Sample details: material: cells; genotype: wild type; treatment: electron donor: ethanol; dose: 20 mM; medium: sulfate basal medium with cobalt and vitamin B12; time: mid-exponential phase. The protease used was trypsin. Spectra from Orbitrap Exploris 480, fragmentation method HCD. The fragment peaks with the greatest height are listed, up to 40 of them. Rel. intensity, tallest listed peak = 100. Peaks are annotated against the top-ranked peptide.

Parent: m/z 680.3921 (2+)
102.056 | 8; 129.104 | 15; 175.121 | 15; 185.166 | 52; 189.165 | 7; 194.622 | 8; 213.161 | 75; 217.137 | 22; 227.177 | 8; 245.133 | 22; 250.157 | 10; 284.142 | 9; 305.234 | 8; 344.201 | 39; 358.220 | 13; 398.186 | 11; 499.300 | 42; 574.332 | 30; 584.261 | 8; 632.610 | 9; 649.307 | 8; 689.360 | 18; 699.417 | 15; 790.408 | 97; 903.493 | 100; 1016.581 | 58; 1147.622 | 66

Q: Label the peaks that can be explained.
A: y_1 +R 175.121, y_5 574.332, y_6 +D 689.360, y_7 +T 790.408, y_8 +L 903.493, y_9 +L 1016.581, y_10 +M 1147.622, b_2 +LV 213.161, b_3 +M 344.201, a_2 185.166, internal-ML-CO 217.137, internal-LL 227.177, internal-ML 245.133, internal-MLL 358.220

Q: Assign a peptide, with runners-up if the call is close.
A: LVMLLTDQASIR
ID confidence: 0.99

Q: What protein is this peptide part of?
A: Lysine--tRNA ligase (lysS, A0A4P6HML2, Solidesulfovibrio carbinolicus), residues 502 to 513.

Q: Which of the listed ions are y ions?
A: y1, y5, y6, y7, y8, y9 and y10.

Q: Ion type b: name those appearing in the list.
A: b2 and b3.

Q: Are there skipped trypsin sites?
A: There are none.